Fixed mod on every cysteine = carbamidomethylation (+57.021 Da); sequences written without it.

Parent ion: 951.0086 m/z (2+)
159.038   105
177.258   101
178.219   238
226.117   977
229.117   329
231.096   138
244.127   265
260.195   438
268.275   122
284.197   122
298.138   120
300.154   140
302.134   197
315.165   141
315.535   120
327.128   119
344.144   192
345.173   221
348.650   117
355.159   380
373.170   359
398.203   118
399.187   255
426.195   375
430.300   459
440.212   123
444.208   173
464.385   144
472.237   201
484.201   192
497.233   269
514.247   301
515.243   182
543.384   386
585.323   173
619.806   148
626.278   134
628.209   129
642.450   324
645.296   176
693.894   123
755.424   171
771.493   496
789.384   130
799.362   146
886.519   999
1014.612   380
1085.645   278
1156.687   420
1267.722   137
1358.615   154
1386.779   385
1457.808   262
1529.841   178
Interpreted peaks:
260.195,y_2 +LK
430.300,y_4 +GL
543.384,y_5 +L
642.450,y_6 +V
771.493,y_7 +E
886.519,y_8 +N(+0.98)
1014.612,y_9 +K
1085.645,y_10 +A
1156.687,y_11 +A
1386.779,y_13 +TE
693.894,y_13²⁺
1457.808,y_14 +A
244.127,b_3 +GSV
373.170,b_4 +E
444.208,b_5 +A
515.243,b_6 +A
1267.722,y_12-H2O
226.117,b_3-H2O
355.159,b_4-H2O
426.195,b_5-H2O
497.233,b_6-H2O
345.173,a_4
229.117,internal-VE
231.096,internal-TE
284.197,internal-LGL
300.154,internal-VEA
302.134,internal-ATE
315.165,internal-AKN(+0.98)
344.144,internal-N(+0.98)EV
472.237,internal-KN(+0.98)EV
Proposed peptide: GSVEAATEAAKN(+0.98)EVLGLLK [0.99]
PTMs: deamidation on N12; Explained intensity: 72%; Species: Flavobacterium johnsoniae; Measured neutral mass: 1900.003 Da

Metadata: Species of origin: Flavobacterium johnsoniae UW101. Sample details: strain: UW101; material: soluble fraction; extract: SDS-PAGE gel bands, trypsin digest. The peptides come from proteins digested with trypsin. The experiment used Orbitrap Fusion Lumos as its mass spectrometer.